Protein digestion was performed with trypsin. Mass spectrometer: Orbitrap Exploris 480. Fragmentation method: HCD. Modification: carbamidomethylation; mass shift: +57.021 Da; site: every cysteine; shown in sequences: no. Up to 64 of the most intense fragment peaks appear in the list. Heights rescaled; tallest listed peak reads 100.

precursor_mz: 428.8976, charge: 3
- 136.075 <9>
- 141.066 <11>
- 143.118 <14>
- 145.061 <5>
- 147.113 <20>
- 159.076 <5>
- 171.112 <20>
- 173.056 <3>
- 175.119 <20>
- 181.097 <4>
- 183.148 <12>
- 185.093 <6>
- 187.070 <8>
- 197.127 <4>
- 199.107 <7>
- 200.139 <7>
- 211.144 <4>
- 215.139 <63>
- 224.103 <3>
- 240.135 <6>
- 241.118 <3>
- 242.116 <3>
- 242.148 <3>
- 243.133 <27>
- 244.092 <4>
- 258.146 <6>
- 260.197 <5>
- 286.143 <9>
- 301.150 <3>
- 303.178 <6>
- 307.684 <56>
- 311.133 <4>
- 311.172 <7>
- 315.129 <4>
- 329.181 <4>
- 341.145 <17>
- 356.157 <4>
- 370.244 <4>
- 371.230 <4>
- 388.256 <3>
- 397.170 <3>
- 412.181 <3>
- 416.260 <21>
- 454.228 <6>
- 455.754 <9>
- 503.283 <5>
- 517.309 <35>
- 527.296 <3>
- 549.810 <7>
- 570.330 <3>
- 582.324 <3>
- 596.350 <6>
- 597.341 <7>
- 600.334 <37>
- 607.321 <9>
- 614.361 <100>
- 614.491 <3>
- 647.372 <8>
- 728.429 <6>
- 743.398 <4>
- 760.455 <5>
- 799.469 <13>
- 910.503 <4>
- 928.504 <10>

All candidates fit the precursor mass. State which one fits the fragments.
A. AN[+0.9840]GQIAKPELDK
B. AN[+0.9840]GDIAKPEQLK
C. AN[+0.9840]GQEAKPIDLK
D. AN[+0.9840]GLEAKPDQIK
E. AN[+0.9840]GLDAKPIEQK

Candidate D.

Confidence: almost certain, 99%
Assigned peaks: y5 at 600.33 | y1 at 147.11 | int PDQ at 341.15 | y7 at 799.47 | y8 at 928.50 | y8-H2O^2 at 455.75 | y11^2 at 607.32 | b2 at 187.07 | y10^2 at 549.81 | int EAK-H2O at 311.17 | int PDQI at 454.23 | y6 at 728.43 | y2 at 260.20 | a2 at 159.08 | y4 at 503.28 | b3 at 244.09 | int EAK at 329.18 | y3-H2O at 370.24 | y3-NH3 at 371.23 | y8-H2O at 910.50 | y3 at 388.26 | y5-H2O at 582.32